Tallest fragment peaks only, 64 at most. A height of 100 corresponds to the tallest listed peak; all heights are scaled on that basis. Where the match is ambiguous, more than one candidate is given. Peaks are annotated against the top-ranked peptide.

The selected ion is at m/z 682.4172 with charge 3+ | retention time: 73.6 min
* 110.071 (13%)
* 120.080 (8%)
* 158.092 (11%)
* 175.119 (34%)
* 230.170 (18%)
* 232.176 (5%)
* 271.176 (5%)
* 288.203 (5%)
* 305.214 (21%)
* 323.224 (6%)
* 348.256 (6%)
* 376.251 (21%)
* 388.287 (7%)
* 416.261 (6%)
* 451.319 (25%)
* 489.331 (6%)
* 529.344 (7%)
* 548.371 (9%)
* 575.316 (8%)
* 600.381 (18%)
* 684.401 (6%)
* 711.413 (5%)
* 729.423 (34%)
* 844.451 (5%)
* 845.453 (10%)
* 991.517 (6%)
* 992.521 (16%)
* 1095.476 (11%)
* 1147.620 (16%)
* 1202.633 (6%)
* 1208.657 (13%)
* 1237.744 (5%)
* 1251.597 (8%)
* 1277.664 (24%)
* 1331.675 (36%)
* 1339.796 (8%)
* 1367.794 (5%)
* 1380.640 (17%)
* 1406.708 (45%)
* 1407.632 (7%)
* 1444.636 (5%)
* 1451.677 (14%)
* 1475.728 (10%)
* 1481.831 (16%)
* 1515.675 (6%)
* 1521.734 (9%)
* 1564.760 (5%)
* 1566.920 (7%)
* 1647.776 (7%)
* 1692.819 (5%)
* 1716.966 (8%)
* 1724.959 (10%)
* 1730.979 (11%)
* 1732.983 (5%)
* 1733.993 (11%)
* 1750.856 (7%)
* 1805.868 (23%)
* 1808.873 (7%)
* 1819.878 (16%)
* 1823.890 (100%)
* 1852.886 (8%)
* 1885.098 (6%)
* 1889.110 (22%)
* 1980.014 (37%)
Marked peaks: y1 at 451.319, b1 at 376.251, b10 at 1367.794, b10++ at 684.401, b11 at 1481.831, a1 at 348.256, a10 at 1339.796, tag ion at 305.214
Best hit: (tmtpro)-APRPTIINAENLK(tmtpro)
Probability: 0.90
Mods: a TMTpro tag on the N-terminus and a TMTpro tag on K13 | Chemical formula: C79[13C]14H159N21[15N]4O25 | Explained intensity: 12% | Bond coverage: 4 of 12 | Organism: Mus musculus
Likely co-fragmented peptide: (tmtpro)-AM(ox)DEERFDEAIQLR (3+, m/z 681.68): y1 at 175.119, y2 at 288.203, y3 at 416.261, y4 at 529.344, y5 at 600.381, y6 at 729.423, y7 at 844.451, y8 at 991.517, y9 at 1147.620

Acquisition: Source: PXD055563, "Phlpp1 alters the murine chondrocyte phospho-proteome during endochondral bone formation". Sample organism: Mus musculus. The sample: material: chondrocytes; extract: total protein (unenriched); fraction: 10. The proteins had been digested by trypsin. Analysis was carried out on Orbitrap Fusion Lumos.